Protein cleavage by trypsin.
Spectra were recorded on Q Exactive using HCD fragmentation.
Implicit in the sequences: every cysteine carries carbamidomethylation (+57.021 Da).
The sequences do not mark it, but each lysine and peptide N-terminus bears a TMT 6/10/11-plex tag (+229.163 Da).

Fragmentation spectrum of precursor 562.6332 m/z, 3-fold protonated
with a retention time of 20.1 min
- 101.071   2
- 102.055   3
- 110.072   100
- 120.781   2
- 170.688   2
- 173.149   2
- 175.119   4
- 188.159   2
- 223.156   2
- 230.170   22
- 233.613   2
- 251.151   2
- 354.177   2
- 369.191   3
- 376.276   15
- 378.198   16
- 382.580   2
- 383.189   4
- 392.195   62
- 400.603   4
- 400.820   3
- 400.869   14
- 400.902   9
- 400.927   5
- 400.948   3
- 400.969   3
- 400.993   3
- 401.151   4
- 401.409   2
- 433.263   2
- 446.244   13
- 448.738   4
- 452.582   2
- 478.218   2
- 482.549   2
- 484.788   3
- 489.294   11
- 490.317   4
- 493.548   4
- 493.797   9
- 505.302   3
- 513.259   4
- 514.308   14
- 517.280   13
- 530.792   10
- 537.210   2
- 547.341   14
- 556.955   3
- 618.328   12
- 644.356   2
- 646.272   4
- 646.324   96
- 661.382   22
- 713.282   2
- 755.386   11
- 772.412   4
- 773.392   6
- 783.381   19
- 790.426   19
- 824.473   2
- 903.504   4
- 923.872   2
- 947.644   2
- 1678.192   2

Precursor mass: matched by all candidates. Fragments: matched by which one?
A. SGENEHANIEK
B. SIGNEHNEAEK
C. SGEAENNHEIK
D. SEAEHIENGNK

D, sequence SEAEHIENGNK. Matched b and y fragment ions: 1 for A, 1 for B, 1 for C and 13 for D.

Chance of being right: 0.99
What each peak is: imm(H) at 110.072 | b4 at 646.324 | b5^2 at 392.195 | y4 at 661.382 | whole tag at 230.170 | y5 at 790.426 | b5 at 783.381 | y1 at 376.276 | y3 at 547.341 | b2 at 446.244 | b3 at 517.280 | a4 at 618.328 | a5 at 755.386 | y5-NH3 at 773.392 | y5-H2O at 772.412 | b7^2 at 513.259 | b6^2 at 448.738 | y6 at 903.504 | y2 at 490.317 | b5-H2O^2 at 383.189 | imm(E) at 102.055 | precursor-NH3^3 at 556.955 | y4-NH3 at 644.356 | int. HI-CO at 223.156 | int. HI at 251.151